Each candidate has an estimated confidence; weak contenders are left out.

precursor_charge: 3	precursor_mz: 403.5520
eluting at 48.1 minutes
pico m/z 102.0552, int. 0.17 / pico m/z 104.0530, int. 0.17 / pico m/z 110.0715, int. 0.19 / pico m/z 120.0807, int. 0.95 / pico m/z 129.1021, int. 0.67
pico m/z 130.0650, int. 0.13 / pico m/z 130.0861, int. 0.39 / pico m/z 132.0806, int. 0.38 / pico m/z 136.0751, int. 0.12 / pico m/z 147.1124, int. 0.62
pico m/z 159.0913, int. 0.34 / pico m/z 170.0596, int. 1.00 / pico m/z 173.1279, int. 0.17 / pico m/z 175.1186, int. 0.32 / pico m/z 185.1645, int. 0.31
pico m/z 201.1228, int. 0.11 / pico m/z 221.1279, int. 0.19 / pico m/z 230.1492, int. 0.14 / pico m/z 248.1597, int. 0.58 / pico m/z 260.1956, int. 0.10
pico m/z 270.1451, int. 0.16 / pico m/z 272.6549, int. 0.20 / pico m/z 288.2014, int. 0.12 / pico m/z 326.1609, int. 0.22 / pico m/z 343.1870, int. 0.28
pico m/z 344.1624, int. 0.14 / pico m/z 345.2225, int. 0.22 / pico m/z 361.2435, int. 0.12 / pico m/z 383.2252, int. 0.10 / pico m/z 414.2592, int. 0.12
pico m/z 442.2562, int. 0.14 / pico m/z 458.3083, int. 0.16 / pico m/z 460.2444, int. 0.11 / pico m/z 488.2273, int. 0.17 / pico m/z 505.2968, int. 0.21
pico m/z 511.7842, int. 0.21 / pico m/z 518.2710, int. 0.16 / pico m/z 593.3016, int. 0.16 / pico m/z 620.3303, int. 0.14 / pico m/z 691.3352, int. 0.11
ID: WRVFDGSITK (0.99)
Modified residues: none
Precursor error: -0.6 ppm
Matched intensity: 54%
Protein: Angiotensin-converting enzyme (ACE, P12821)
Protein positions: 1074-1083
Neutral mass: 1207.634 Da
Stretches of unproven order: F4-D5, G6-S7
Assignments: F immonium 120.0807 | y1-H2O 129.1021 | y1-NH3 130.0861 | y1 147.1124 | W immonium 159.0913 | int. SI-CO 173.1279 | int. SI 201.1228 | y2-H2O 230.1492 | y2 248.1597 | b2-NH3 326.1609 | b2 343.1870 | b5-NH3 2+ 344.1624 | y3 361.2435 | a3 414.2592 | b3 442.2562 | y5 505.2968 | y9 2+ 511.7842 | int. RVFD 518.2710

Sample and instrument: The sample was taken from Homo sapiens. Conditions of this sample: material: ejaculated spermatozoa. Digested with trypsin. Fragmentation by HCD.